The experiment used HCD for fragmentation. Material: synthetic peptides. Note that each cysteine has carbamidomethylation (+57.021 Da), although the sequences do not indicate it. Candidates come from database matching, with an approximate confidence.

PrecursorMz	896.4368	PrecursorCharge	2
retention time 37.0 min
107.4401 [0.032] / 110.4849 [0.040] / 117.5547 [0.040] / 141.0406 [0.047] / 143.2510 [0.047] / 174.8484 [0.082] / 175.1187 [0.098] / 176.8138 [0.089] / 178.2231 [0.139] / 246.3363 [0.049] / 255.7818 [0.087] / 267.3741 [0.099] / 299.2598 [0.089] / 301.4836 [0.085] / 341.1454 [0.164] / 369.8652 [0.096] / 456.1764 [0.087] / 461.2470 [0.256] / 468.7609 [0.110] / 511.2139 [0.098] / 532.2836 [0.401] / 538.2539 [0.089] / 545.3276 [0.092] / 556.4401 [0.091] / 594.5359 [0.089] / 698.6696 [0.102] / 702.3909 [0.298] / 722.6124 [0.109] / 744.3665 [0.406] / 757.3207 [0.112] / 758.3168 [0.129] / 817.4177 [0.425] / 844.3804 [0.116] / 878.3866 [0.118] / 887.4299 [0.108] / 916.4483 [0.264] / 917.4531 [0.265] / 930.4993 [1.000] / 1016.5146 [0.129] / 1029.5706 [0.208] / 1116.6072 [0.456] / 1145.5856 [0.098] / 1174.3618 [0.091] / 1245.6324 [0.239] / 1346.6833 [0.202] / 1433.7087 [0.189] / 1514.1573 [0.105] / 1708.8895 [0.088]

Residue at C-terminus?
R, that is, arginine.

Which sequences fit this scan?
EAGTSTESVLDAVAGQTR - 0.99

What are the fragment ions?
{"175.1187": "y1", "341.1454": "b4-H2O", "461.2470": "y4", "532.2836": "y5", "702.3909": "y7", "817.4177": "y8", "844.3804": "b9-H2O", "887.4299": "prec-H2O++", "930.4993": "y9", "1029.5706": "y10", "1116.6072": "y11", "1245.6324": "y12", "1346.6833": "y13", "1433.7087": "y14"}

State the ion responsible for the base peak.
The peak at m/z 930.4993 comes from y9, that is, the last 9 residues (LDAVAGQTR), charge 1+.

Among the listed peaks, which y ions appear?
y1, y4, y5, y7, y8, y9, y10, y11, y12, y13 and y14.

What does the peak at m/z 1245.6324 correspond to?
mz=1245.6324; ion=y12; description=the last 12 residues (ESVLDAVAGQTR), charge 1+

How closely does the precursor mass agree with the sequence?
Calculated m/z 896.4396 implies an error of -3.1 ppm.